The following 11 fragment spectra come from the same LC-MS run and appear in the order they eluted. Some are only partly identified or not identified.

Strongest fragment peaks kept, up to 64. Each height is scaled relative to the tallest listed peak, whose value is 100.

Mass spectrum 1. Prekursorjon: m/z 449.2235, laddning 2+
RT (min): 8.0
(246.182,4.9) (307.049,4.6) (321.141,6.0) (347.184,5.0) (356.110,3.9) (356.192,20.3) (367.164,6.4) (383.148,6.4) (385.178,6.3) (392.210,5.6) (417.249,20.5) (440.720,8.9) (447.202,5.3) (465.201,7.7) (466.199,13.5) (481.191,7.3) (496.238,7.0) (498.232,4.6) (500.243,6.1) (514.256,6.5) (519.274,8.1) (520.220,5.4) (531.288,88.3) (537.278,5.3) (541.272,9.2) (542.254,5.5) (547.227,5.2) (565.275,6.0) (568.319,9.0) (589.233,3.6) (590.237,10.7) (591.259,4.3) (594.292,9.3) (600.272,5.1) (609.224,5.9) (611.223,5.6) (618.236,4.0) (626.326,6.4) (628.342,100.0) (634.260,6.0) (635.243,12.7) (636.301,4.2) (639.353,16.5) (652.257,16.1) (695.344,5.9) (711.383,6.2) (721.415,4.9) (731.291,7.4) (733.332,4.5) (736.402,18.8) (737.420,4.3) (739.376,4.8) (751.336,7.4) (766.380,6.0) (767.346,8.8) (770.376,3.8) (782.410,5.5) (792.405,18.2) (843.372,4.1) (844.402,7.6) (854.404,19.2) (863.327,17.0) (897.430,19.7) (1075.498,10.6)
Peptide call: DAT[Dehydrated]PNGNVK - fairly high
Source protein: Large ribosomal subunit protein uL14 (rplN, A5FMZ0)
Location: 45-53
Residues whose order the peaks leave open: G6-N7
Peak identities: 246.18 y2, 347.18 y7-H2O(2+), 356.19 y7(2+), 367.16 b4, 417.25 y4, 440.72 prec-NH3(2+), 514.26 y5-NH3, 520.22 b6-H2O, 531.29 y5, 628.34 y6, 634.26 b7-H2O, 635.24 b7-NH3, 652.26 b7, 711.38 y7, 733.33 b8-H2O, 751.34 b8, 782.41 y8

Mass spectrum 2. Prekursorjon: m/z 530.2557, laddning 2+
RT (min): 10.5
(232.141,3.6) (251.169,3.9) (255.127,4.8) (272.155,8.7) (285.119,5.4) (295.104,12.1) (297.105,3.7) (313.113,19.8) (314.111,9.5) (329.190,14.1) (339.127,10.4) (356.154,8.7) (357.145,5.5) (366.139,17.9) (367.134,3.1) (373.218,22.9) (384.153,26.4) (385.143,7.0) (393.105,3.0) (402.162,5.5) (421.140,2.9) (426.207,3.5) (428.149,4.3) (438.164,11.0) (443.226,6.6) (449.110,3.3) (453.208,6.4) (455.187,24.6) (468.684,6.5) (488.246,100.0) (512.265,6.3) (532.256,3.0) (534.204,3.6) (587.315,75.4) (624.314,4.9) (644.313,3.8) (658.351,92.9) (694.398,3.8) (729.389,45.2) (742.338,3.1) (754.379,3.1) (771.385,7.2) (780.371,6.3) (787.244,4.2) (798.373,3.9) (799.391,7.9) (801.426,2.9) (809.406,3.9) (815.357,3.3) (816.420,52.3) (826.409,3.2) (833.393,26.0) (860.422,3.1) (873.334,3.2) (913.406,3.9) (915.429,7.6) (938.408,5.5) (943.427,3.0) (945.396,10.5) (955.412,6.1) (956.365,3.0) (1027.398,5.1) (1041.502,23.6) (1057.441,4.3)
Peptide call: ENSAAVN[Deamidated]TPR - high
Source protein: DUF3300 domain-containing protein (SAMN05444388_102334, A0A1M5J0N9)
Location: 297-306
Residues whose order the peaks leave open: E1-N2, T8-R10
Peak identities: 313.11 b3-H2O, 373.22 y3, 384.15 b4-H2O, 402.16 b4, 455.19 b5-H2O, 488.25 y4, 587.32 y5, 658.35 y6, 729.39 y7, 799.39 y8-NH3, 816.42 y8

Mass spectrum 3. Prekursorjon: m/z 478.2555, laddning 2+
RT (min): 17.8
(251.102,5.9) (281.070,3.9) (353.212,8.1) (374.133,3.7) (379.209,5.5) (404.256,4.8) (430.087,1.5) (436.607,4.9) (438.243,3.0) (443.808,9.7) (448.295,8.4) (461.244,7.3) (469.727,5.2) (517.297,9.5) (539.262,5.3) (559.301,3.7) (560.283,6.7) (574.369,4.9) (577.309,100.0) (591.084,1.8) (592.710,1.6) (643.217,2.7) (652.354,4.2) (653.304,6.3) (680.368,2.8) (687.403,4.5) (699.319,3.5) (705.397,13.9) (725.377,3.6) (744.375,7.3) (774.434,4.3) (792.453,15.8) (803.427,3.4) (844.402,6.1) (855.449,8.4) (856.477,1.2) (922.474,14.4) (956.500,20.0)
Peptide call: no peptide assigned

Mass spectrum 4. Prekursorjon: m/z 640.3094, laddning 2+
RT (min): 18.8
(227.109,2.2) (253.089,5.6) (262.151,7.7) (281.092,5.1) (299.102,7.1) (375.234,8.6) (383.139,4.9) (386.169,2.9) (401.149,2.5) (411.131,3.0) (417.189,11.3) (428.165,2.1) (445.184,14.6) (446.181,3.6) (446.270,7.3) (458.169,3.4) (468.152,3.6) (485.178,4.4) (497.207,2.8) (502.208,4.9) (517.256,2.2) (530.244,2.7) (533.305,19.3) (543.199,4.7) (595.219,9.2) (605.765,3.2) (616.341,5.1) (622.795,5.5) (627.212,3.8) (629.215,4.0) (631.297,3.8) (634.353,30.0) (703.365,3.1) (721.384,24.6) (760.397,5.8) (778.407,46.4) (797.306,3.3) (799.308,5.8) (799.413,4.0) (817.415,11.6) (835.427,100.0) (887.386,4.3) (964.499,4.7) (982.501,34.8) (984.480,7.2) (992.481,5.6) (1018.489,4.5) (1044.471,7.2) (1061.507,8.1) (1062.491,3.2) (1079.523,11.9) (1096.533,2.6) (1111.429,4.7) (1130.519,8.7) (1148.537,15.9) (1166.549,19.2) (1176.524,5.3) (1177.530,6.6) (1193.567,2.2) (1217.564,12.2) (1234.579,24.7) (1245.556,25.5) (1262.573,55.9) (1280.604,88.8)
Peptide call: NS[Dehydrated]NFGGSTSAISR - fairly high
Source protein: TonB-linked outer membrane protein, SusC/RagA family (SAMN05444388_103393, A0A1M5LAZ5)
Location: 156-168
Residues whose order the peaks leave open: N1-S2, S12-R13
Peak identities: 262.15 y2, 281.09 b3-NH3, 375.23 y3, 417.19 a4, 445.18 b4, 446.27 y4, 485.18 b5-NH3, 502.21 b5, 533.31 y5, 616.34 y6-H2O, 631.30 prec-H2O(2+), 634.35 y6, 721.38 y7, 760.40 y8-H2O, 778.41 y8, 817.42 y9-H2O, 835.43 y9, 982.50 y10, 1096.53 y11, 1148.54 y12-NH3

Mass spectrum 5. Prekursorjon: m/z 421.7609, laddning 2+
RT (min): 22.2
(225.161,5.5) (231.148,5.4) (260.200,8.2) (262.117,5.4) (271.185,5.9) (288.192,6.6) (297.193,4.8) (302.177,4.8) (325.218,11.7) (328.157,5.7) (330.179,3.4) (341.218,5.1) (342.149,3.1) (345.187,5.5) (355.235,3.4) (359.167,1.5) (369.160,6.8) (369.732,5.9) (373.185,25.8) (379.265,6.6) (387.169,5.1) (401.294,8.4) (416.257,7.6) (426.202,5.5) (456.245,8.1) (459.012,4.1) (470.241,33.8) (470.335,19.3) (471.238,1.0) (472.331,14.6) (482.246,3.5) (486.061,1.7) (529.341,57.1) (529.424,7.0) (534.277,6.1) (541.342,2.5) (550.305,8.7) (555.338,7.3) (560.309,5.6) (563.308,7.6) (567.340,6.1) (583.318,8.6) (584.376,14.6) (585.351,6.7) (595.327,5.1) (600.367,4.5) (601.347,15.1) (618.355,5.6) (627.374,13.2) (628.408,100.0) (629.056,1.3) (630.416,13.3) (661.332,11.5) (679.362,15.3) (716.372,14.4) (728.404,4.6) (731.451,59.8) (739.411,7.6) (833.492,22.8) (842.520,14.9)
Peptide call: unassigned

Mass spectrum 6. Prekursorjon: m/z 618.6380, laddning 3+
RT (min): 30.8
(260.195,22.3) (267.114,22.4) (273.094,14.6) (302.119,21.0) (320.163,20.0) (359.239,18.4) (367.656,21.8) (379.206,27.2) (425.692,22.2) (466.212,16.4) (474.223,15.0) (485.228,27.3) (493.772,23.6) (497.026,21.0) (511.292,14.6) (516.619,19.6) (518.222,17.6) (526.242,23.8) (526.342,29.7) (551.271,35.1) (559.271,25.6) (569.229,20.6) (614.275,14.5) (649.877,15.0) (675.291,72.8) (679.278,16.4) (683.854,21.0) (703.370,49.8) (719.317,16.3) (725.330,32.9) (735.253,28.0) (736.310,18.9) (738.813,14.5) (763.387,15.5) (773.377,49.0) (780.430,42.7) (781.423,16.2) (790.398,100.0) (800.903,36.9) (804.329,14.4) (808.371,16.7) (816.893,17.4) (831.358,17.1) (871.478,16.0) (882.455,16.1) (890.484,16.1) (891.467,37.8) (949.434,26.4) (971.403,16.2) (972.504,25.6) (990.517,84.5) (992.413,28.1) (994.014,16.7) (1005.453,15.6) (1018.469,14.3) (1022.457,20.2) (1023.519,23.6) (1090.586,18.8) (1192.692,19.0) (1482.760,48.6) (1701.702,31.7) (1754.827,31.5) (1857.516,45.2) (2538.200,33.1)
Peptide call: VSWDNYVTVSNADAK[Carbamidomethyl]K - very low
Peak identities: 683.85 y12(2+), 703.37 y6, 773.38 y7-NH3, 790.40 y7, 972.50 y9-H2O, 990.52 y9, 1754.83 y15

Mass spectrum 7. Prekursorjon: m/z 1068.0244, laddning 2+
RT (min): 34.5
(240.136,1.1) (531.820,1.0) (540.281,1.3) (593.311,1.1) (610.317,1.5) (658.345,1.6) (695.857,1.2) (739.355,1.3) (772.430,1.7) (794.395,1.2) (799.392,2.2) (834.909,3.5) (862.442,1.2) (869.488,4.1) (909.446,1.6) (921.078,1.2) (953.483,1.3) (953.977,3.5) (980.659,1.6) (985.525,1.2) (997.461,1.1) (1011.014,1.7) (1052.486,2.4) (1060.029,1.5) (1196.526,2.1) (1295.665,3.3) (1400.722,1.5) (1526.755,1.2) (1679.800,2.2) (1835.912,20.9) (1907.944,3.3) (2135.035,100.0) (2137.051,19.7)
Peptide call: DLAPAAAETPEEAPAAEEKPK - fairly high
Source protein: Uncharacterized protein (Fjoh_2533, A5FGV6)
Location: 127-147
Residues whose order the peaks leave open: D1-L2, P4-A7, P10-A13, A15-K21
Peak identities: 610.32 b7, 739.36 b8, 772.43 y7, 869.49 y8, 909.45 y18-H2O(2+), 953.98 y19(2+), 1295.67 y12, 1835.91 y18

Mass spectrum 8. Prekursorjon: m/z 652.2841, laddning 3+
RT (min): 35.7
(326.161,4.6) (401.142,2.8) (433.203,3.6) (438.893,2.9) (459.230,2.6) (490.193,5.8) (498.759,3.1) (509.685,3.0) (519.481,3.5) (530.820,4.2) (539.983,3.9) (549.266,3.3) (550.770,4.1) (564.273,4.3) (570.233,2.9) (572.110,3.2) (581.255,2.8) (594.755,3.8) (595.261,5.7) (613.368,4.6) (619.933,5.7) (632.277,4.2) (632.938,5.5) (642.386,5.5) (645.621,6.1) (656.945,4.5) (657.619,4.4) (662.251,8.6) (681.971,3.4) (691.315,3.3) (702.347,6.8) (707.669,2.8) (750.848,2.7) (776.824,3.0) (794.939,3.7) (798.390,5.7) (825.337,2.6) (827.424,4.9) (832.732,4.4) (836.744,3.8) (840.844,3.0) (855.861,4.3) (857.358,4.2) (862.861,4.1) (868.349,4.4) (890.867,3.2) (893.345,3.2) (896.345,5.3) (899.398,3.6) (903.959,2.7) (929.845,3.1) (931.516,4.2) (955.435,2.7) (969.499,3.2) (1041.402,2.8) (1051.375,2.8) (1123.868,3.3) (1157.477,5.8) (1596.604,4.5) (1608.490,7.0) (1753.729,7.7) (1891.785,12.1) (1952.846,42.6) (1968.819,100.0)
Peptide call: ISDEWTSQSVFSSTSNR, carrying an aluminium ion in place of three protons (+23.958 Da) at an undetermined site - very low
Peak identities: 326.16 y6(2+), 459.23 y4-H2O, 564.27 y5, 798.39 y7, 1157.48 b10

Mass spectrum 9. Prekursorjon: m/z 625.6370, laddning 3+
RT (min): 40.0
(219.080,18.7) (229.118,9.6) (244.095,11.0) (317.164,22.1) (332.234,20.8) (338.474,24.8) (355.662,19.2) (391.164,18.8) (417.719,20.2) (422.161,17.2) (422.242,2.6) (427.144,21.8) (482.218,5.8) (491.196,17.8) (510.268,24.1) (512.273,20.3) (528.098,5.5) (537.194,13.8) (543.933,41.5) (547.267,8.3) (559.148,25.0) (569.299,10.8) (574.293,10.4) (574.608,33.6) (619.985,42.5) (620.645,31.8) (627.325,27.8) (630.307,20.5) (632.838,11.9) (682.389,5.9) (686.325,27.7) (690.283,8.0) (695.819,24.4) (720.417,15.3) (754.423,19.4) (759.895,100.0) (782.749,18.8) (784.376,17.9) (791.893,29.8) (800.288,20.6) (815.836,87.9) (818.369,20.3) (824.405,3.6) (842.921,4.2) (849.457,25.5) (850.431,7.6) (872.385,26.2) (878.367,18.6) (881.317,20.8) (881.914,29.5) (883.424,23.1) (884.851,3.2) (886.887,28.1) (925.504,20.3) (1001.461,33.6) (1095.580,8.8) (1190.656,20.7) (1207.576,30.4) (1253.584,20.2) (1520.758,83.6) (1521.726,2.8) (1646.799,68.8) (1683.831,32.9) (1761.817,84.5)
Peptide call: not identified

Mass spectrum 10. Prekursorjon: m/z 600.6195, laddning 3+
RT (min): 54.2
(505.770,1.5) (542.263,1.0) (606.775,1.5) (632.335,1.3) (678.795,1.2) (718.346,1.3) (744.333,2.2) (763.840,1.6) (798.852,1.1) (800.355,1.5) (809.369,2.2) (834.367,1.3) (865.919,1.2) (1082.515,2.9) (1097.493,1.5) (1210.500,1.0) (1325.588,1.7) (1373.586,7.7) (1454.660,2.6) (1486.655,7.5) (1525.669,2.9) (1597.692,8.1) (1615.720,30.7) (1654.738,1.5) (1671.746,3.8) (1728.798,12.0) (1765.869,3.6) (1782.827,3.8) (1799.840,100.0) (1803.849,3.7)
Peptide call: ALELFELIDENEAAGK and a potassium ion in place of a proton (+37.956 Da), position not fixed by the fragments - fairly high
Source protein: Ferritin (SAMN05444388_109126, A0A1M5S586)
Location: 146-161
Peak identities: 678.80 y12-NH3(2+), 718.35 y7, 1082.52 b9, 1097.49 y10, 1325.59 b11, 1373.59 y12, 1454.66 b12, 1486.66 y13, 1525.67 b13, 1597.69 y14-H2O, 1615.72 y14, 1728.80 y15, 1799.84 prec

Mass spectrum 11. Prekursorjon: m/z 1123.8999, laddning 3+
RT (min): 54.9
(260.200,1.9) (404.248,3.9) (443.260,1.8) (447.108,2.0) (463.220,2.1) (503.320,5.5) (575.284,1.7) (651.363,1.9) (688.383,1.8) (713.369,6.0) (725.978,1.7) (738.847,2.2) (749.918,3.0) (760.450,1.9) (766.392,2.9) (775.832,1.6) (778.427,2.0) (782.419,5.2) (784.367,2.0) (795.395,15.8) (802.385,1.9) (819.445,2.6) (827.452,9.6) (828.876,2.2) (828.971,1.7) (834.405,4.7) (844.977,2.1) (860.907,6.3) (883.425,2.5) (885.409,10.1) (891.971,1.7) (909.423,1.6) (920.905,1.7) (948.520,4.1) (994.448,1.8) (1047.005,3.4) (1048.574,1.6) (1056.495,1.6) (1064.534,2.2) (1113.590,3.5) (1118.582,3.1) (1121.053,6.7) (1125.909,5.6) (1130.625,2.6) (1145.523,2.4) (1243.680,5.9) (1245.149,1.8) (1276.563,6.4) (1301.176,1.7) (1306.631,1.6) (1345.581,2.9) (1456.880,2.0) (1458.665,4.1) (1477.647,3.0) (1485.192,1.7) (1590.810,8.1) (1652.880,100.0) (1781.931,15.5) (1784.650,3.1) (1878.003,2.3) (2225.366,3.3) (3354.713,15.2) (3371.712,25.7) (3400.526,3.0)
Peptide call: unknown

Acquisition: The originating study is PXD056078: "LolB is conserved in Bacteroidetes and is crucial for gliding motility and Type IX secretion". Sampled organism(s): Flavobacterium johnsoniae. Enzymatic digestion was performed using trypsin. Data acquired on timsTOF Pro.